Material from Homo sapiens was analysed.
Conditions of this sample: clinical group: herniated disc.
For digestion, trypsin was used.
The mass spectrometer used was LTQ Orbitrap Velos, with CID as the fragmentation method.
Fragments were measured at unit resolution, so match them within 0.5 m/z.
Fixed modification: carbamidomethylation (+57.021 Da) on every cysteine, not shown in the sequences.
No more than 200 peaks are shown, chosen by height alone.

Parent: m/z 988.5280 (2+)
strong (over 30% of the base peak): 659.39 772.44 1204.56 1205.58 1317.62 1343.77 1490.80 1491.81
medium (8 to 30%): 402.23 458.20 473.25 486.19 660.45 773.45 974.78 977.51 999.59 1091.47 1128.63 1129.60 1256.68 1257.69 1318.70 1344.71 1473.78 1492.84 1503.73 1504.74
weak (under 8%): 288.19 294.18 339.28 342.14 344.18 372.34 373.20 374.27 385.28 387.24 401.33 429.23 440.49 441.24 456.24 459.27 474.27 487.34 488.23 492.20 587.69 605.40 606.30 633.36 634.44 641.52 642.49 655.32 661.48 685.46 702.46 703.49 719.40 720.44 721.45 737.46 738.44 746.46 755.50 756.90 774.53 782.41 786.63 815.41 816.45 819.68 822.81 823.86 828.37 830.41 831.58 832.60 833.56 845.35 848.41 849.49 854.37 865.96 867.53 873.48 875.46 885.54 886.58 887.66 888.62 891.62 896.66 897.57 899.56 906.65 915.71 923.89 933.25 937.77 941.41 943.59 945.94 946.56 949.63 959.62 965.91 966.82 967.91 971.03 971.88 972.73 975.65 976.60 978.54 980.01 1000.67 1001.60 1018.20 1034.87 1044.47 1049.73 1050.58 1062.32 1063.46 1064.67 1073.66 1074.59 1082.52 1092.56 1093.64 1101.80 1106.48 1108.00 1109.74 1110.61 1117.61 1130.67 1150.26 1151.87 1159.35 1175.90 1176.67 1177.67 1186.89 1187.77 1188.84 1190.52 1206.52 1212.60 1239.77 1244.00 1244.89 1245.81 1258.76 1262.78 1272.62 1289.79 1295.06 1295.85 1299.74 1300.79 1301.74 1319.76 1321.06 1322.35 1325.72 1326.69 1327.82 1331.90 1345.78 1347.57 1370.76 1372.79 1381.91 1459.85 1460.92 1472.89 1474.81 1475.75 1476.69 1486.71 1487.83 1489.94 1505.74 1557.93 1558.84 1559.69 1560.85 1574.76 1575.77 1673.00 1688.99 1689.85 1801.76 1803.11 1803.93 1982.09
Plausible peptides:
* RVMSSPSAM[Oxidation]KLLPNMAVK (confidence 0.80)
* another sequence or form (confidence 0.20)
Annotation:
387.24,b3
473.25,b9-H2O++
659.39,y6
660.45,y6 iso1
772.44,y7
773.45,y7 iso1
885.54,y8
1091.47,b10
1092.56,b10 iso1
1176.67,a11
1204.56,b11
1205.58,b11 iso1
1299.74,b12-H2O
1317.62,b12
1318.70,y12
1319.76,y12 iso1